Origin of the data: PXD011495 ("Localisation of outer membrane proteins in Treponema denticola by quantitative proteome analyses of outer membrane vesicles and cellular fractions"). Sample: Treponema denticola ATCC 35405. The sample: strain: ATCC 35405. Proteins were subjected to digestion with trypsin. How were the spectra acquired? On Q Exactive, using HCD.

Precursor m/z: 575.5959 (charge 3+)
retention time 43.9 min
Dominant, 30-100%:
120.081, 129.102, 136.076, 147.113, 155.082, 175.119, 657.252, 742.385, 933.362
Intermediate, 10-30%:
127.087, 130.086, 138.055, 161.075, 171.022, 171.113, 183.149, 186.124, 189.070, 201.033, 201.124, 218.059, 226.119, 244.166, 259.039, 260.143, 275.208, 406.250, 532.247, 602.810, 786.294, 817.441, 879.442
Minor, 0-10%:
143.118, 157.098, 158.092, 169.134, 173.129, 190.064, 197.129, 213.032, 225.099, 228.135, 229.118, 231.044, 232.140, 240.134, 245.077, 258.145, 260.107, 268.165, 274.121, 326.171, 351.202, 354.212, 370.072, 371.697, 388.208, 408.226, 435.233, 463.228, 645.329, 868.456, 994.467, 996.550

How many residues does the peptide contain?
It contains 17 residues.

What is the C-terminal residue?
Arginine, written R.

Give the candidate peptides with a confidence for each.
1. GMAM(ox)NPIDHPLGGGEGR 90%

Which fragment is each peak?
ion	m/z
y1+	175.119
y2+	232.140
y6+	532.247
y7+	645.329
y8+	742.385
y8++	371.697
y9+	879.442
y10+	994.467
y12++	602.810
b2+	189.070
b3+	260.107
y1-NH3+	158.092
a2+	161.075
int LGG	228.135
int PLG	268.165
int PID	326.171
int PIDH	463.228

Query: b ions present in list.
b2 and b3.

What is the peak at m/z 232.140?
Assignment for m/z 232.140: y2+, i.e. the last 2 residues (GR), charge 1+.

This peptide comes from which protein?
Large ribosomal subunit protein uL2 (rplB, Q73PM9), residues 222 to 238.